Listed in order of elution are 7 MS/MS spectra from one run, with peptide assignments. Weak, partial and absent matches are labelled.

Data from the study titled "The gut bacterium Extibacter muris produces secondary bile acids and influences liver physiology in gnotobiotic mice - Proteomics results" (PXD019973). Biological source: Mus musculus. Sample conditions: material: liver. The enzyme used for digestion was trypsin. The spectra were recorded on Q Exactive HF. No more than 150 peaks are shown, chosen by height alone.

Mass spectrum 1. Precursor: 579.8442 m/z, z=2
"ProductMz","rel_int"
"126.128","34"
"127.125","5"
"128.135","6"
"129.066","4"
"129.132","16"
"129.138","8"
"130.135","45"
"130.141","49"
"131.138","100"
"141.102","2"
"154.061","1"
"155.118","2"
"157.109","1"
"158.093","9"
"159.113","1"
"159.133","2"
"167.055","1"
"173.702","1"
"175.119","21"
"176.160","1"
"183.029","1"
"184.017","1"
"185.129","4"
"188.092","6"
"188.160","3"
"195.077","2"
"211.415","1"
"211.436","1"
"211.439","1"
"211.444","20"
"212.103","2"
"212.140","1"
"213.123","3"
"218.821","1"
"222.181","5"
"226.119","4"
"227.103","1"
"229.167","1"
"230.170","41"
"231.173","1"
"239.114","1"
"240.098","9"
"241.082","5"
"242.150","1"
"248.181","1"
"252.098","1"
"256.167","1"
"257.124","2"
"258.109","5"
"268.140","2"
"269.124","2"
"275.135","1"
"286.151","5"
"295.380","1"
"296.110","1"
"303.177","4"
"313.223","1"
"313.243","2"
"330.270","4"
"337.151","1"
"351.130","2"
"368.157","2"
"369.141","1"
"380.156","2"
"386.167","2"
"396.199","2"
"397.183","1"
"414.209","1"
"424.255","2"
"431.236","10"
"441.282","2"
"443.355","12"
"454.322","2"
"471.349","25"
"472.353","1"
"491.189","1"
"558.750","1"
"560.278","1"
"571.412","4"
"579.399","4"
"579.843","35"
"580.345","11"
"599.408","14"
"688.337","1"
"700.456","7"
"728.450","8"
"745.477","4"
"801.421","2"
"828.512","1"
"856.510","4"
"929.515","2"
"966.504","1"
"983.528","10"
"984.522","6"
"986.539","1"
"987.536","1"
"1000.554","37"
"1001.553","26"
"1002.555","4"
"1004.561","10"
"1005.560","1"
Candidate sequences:
- K[+229.1629]LQEQQR (0.85)
Peak annotations:
131.138 tag reporter
130.141 tag reporter
130.135 tag reporter
230.170 tag ion
579.843 precursor^2+
126.128 tag reporter
471.349 b2
175.119 y1
129.132 tag reporter
599.408 b3
443.355 a2
580.345 precursor^2+ isotope
431.236 y3
158.093 y1-NH3
728.450 b4
129.138 tag reporter
700.456 a4
128.135 tag reporter
127.125 tag reporter
286.151 y2-NH3
856.510 b5
330.270 a1
571.412 a3
303.177 y2
801.421 y6
386.167 int QEQ
368.157 int QEQ-H2O
454.322 b2-NH3
828.512 a5
560.278 y4
688.337 y5
472.353 b2 isotope
414.209 y3-NH3
157.109 y1-H2O
231.173 tag ion isotope

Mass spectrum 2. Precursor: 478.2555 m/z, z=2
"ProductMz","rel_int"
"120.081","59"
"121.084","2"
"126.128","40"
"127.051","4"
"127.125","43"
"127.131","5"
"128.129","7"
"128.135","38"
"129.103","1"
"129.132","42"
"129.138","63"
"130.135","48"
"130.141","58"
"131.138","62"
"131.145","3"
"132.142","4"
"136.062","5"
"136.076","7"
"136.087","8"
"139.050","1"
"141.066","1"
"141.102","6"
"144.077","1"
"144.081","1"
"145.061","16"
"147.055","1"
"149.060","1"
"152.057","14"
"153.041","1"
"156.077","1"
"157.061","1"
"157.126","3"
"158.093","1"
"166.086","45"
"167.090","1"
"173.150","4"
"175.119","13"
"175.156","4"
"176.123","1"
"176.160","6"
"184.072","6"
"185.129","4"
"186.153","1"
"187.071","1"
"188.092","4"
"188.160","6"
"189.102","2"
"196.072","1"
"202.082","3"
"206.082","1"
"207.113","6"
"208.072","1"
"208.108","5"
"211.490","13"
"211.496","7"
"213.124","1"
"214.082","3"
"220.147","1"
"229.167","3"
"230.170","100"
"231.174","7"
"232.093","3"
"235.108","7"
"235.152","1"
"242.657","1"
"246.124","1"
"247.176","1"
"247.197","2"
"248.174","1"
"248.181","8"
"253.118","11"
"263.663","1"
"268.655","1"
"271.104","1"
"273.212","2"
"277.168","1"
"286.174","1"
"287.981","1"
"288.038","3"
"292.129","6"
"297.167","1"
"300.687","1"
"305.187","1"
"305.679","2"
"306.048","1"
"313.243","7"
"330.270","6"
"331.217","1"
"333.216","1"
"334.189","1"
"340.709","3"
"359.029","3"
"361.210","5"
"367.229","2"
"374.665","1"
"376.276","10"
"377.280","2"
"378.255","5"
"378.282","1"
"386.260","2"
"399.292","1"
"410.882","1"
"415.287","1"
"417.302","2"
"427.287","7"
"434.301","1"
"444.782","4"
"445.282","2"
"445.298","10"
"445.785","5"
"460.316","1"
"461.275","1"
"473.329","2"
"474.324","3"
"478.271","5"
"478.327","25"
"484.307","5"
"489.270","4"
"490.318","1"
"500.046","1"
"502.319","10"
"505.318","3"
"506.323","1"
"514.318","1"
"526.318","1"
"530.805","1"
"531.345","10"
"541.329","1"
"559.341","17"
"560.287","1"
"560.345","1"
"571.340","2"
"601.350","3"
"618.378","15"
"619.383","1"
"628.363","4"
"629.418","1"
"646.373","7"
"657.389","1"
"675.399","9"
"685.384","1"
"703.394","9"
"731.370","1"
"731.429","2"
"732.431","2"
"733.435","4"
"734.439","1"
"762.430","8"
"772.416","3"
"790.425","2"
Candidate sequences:
- K[+229.1629]SGGSGSF (0.75)
Peak annotations:
230.170 tag ion
129.138 tag reporter
131.138 tag reporter
120.081 F immonium
130.141 tag reporter
130.135 tag reporter
166.086 y1
127.125 tag reporter
129.132 tag reporter
126.128 tag reporter
128.135 tag reporter
559.341 b4
618.378 a5
253.118 y2
502.319 b3
445.298 b2
531.345 a4
703.394 b6
675.399 a6
762.430 a7
231.174 tag ion isotope
128.129 tag reporter
427.287 b2-H2O
646.373 b5
235.108 y2-H2O
292.129 y3-H2O
330.270 a1
184.072 int SGG-H2O
127.131 tag reporter
484.307 b3-H2O
628.363 b5-H2O
132.142 tag reporter isotope
202.082 int SGG
131.145 tag reporter
232.093 int SGS
214.082 int SGS-H2O
474.324 a3
772.416 b7-H2O
417.302 a2
790.425 b7
121.084 F immonium isotope
685.384 b6-H2O
541.329 b4-H2O
167.090 y1 isotope
560.345 b4 isotope
619.383 a5 isotope

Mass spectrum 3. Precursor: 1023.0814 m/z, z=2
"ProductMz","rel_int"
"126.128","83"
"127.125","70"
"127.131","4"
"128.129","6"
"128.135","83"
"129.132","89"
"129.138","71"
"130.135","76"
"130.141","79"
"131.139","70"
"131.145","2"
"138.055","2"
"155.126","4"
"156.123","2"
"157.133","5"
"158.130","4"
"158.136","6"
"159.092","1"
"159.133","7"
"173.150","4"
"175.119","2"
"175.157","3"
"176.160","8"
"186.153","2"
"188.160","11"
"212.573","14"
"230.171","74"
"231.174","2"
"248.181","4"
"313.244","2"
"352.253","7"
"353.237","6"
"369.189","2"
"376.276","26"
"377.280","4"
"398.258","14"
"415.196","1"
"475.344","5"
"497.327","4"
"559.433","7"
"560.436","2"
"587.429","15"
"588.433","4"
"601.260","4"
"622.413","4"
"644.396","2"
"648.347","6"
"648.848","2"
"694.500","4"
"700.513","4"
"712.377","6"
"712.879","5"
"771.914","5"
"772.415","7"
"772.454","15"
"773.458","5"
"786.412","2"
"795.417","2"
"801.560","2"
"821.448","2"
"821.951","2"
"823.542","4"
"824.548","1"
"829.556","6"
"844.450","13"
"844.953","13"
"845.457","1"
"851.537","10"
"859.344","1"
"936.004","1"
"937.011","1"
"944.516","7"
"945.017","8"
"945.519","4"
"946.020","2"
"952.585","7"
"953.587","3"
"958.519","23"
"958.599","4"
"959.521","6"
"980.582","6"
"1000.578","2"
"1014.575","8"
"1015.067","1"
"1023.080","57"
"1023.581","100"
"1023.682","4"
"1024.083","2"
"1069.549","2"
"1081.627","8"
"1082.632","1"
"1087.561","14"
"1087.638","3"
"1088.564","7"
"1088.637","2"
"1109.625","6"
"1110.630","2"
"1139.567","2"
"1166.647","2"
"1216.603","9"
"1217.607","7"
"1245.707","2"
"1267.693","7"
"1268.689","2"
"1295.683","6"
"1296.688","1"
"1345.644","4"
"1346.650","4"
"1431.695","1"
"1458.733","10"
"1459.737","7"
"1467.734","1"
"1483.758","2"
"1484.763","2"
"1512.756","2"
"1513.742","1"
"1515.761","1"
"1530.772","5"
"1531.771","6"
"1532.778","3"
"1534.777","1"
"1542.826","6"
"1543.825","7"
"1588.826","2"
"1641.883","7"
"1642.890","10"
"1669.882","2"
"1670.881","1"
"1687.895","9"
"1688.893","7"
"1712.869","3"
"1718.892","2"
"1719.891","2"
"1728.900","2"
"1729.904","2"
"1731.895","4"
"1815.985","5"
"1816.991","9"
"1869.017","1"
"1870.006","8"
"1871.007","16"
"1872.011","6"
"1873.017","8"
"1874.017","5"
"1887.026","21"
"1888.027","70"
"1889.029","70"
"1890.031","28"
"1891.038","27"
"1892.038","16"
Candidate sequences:
- [+229.1629]-K[+229.1629]LEEEGEQFVK[+229.1629] with a sodium ion in place of a proton (+21.982 Da); the site is not settled (0.90)
Peak annotations:
1023.581 precursor^2+ isotope
129.132 tag reporter
128.135 tag reporter
126.128 tag reporter
130.141 tag reporter
130.135 tag reporter
230.171 tag ion
129.138 tag reporter
131.139 tag reporter
127.125 tag reporter
1023.080 precursor^2+
376.276 y1
958.519 y6
587.429 b1
1087.561 y7
1458.733 y10
1642.890 a10 isotope
1216.603 y8
1014.575 precursor-NH3^2+
1459.737 y10 isotope
559.433 a1
1217.607 y8 isotope
1641.883 a10
1088.564 y7 isotope
1267.693 a7
128.129 tag reporter
1295.683 b7
648.347 b7^2+
712.377 b8^2+
959.521 y6 isotope
829.556 b3
475.344 y2
712.879 b8^2+ isotope
127.131 tag reporter
958.599 b4
622.413 y3
1345.644 y9
1346.650 y9 isotope
588.433 b1 isotope
377.280 y1 isotope
700.513 b2
1087.638 b5
1669.882 b10
801.560 a3
1024.083 precursor^2+ 2nd isotope
1069.549 y7-H2O
231.174 tag ion isotope
648.848 b7^2+ isotope
131.145 tag reporter
1088.637 b5 isotope
560.436 a1 isotope
1268.689 a7 isotope
1670.881 b10 isotope
1296.688 b7 isotope

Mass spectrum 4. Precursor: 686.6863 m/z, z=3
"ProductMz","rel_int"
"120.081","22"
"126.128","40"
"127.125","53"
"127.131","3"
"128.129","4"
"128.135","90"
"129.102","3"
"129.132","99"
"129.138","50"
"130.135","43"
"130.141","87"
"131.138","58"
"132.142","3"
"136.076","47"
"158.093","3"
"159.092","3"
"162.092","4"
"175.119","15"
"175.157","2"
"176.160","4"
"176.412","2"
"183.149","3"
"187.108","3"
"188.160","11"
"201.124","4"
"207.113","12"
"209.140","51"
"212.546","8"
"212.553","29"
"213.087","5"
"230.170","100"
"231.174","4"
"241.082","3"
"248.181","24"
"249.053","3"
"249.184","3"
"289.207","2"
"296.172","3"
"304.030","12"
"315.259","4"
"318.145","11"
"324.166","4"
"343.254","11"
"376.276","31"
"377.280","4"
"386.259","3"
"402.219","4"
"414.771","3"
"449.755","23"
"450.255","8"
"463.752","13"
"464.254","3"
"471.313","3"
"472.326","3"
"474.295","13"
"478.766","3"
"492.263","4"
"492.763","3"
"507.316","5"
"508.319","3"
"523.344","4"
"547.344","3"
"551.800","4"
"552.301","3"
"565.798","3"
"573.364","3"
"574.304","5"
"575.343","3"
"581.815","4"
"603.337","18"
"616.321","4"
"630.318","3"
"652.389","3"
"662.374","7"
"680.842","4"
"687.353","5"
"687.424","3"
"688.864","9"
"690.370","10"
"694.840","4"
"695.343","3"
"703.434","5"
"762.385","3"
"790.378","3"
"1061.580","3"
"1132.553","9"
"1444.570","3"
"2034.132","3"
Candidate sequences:
- [+229.1629]-LMESHRFEEYMK[+229.1629] (0.75)
Peak annotations:
230.170 tag ion
129.132 tag reporter
128.135 tag reporter
130.141 tag reporter
131.138 tag reporter
127.125 tag reporter
129.138 tag reporter
136.076 Y immonium
130.135 tag reporter
126.128 tag reporter
376.276 y1
120.081 F immonium
603.337 b3
474.295 b2
343.254 b1
690.370 b4
662.374 a4
507.316 y2
231.174 tag ion isotope
315.259 a1
128.129 tag reporter
492.263 b6^2+
377.280 y1 isotope
694.840 b9^2+
616.321 y7^2+
565.798 b7^2+
127.131 tag reporter
508.319 y2 isotope
630.318 b8^2+
695.343 b9^2+ isotope
575.343 a3
132.142 tag reporter isotope
492.763 b6^2+ isotope

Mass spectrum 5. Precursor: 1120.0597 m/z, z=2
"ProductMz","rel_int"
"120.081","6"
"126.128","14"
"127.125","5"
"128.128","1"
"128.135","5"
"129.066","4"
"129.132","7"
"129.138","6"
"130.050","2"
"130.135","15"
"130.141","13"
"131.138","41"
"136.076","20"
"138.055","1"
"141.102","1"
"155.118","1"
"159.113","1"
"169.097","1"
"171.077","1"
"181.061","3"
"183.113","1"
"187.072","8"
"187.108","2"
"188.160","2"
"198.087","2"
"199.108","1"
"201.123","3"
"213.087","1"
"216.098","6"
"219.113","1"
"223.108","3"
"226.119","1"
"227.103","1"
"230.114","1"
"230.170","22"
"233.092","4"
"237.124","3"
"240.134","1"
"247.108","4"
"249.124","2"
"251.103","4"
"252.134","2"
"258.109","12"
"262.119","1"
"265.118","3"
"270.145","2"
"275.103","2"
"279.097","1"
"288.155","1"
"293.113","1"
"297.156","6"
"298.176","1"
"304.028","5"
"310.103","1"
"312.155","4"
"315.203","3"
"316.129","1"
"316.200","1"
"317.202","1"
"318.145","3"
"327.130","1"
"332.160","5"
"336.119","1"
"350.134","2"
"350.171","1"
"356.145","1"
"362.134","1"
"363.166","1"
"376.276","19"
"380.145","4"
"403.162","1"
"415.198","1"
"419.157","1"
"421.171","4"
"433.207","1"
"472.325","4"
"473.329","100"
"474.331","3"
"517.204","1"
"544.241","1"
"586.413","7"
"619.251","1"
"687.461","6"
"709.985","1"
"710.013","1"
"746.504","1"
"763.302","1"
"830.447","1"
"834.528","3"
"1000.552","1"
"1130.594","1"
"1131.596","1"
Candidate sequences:
- AGEYSVTYDGFNTFTIPK[+229.1629] (0.90)
Peak annotations:
473.329 y2
131.138 tag reporter
230.170 tag ion
136.076 Y immonium
376.276 y1
130.135 tag reporter
126.128 tag reporter
130.141 tag reporter
258.109 b3
187.072 int GE
129.132 tag reporter
586.413 y3
216.098 int NT
129.138 tag reporter
120.081 F immonium
687.461 y4
128.135 tag reporter
332.160 int YSV-H2O
127.125 tag reporter
380.145 int EYS
421.171 b4
247.108 int TY-H2O
233.092 int YS-H2O
251.103 int YS
265.118 int TY
223.108 int YS-CO
474.331 y2 isotope
834.528 y5
237.124 int TY-CO
201.123 int VT
249.124 int TF
187.108 int SV
270.145 int SVT-H2O
198.087 int NT-H2O
350.134 int GEY
275.103 int EY-H2O
293.113 int EY
363.166 int FNT
262.119 int FN
279.097 int YD
230.114 a3
362.134 int EYS-H2O
288.155 int SVT
183.113 int VT-H2O
128.128 tag reporter
336.119 int YDG
159.113 int SV-CO
169.097 int SV-H2O
350.171 int YSV
403.162 b4-H2O

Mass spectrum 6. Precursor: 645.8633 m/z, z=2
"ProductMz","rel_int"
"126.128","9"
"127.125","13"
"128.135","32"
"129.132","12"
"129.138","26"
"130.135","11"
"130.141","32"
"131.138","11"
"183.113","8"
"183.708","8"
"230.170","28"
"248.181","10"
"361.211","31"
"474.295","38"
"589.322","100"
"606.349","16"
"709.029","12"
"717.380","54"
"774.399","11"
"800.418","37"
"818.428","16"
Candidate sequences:
- [+229.1629]-MLDQTLLDL (0.99)
Peak annotations:
589.322 b3
717.380 b4
474.295 b2
800.418 b5-H2O
128.135 tag reporter
130.141 tag reporter
361.211 b1
230.170 tag ion
129.138 tag reporter
818.428 b5
127.125 tag reporter
129.132 tag reporter
131.138 tag reporter
130.135 tag reporter
126.128 tag reporter

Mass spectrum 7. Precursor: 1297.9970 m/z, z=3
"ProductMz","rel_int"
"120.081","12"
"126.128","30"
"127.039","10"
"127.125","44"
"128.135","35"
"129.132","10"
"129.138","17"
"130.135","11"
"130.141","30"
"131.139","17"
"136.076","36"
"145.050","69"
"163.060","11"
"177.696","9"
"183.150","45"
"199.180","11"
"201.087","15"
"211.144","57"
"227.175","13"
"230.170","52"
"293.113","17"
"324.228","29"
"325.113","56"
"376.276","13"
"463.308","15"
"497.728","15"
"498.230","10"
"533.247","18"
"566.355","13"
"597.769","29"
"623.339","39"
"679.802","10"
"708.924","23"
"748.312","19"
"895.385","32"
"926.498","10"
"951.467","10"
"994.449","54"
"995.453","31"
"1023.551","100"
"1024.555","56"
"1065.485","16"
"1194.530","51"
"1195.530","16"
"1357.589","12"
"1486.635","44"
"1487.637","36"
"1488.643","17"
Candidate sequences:
- [+229.1629]-QC[+57.0215]DDFVAEYEPLLLEILVEVM[+15.9949]DPGFVC[+57.0215]SK[+229.1629] at M+2 (0.80)
- [+229.1629]-QC[+57.0215]DDFVAEYEP[+15.9949]LLLEILVEVMDPGFVC[+57.0215]SK[+229.1629] at M+2 (0.10)
These differ only in where the modification sits.
Peak annotations for the first candidate:
1023.551 y7
211.144 int PL
1024.555 y7 isotope
994.449 b6
230.170 tag ion
1194.530 b8
183.150 int PL-CO
1486.635 b10
127.125 tag reporter
623.339 y3
136.076 Y immonium
1487.637 b10 isotope
128.135 tag reporter
895.385 b5
995.453 b6 isotope
130.141 tag reporter
126.128 tag reporter
324.228 int PLL
748.312 b4
129.138 tag reporter
293.113 int EY
131.139 tag reporter
1488.643 b10 2nd isotope
1065.485 b7
1195.530 b8 isotope
463.308 y2
201.087 int AE
227.175 int LL
566.355 int PLLLE
376.276 y1
120.081 F immonium
1357.589 b9
130.135 tag reporter
199.180 int LL-CO
926.498 y6
129.132 tag reporter